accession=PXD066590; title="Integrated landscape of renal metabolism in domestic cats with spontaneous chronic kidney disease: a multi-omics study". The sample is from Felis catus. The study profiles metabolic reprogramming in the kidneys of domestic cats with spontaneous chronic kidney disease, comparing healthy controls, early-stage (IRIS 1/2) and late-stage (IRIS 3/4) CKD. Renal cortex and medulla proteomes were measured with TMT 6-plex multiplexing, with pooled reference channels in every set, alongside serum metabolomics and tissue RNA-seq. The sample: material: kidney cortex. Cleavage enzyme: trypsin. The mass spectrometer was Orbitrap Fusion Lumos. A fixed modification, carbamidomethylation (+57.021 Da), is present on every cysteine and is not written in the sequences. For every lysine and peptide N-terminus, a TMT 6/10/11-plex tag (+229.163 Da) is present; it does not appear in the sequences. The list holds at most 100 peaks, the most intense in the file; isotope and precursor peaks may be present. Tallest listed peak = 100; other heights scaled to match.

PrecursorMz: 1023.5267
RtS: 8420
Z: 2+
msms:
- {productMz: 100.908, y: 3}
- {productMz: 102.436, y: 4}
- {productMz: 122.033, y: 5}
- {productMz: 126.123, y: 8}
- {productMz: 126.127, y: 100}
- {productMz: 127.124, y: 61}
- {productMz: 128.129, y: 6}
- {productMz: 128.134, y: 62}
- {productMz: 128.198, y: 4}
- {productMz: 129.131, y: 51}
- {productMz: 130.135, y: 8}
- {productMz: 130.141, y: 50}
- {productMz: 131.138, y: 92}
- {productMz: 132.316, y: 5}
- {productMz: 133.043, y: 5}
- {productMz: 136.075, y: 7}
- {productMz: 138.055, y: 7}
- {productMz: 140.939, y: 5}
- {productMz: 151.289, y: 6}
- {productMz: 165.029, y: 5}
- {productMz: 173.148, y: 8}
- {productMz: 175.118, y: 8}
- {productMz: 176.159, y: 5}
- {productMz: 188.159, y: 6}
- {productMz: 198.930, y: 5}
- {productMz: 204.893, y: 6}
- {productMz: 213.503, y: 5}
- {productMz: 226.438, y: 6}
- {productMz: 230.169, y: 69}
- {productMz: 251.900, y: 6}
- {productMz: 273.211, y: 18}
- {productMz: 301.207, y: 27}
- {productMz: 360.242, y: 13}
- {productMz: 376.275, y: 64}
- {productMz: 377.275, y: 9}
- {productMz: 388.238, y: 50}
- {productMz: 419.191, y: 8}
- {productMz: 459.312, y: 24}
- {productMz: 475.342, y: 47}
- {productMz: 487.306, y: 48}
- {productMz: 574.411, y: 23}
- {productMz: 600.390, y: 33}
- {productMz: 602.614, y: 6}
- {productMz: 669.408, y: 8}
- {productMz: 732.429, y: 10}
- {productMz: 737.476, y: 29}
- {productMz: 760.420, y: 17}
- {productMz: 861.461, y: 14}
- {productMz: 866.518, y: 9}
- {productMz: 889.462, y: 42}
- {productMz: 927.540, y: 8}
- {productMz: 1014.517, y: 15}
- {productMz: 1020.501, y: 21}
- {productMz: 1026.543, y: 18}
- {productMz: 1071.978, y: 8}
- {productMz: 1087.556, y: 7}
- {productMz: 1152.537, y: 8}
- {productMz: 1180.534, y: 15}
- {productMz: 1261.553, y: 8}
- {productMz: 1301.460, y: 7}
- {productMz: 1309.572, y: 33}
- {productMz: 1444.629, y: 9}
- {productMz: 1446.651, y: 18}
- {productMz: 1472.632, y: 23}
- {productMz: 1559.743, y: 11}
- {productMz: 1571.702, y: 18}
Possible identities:
- ASVLCEMCEYVVK [0.99]
Modified residues: only the fixed ones
Elemental formula: C83[13C]8H150N18[15N]2O26S3
Calculated mass: 2045.0401 Da
Precursor error: -0.6 ppm
Matched intensity: 87%
From protein: Prosaposin (PSAP, A0ABI7YHN0)
Species: Felis catus
Fragment matches: 126.13: tag reporter, 131.14: tag reporter, 230.17: tag ion, 376.28: y1, 128.13: tag reporter, 127.12: tag reporter, 129.13: tag reporter, 130.14: tag reporter, 388.24: b2, 487.31: b3, 475.34: y2, 889.46: b6, 600.39: b4, 1309.57: b9, 737.48: y4, 301.21: b1, 459.31: a3, 574.41: y3, 1472.63: b10, 1020.50: b7, 1571.70: b11, 1026.54: y6, 273.21: a1, 1446.65: y9, 760.42: b5, 1180.53: b8, 1014.52: p-H2O++, 360.24: a2, 1559.74: y10, 732.43: a5, 866.52: y5, 377.28: y1 isotope, 1152.54: a8, 126.12: tag reporter, 130.14: tag reporter, 136.08: Y immonium, 128.13: tag reporter, 133.04: C(cam) immonium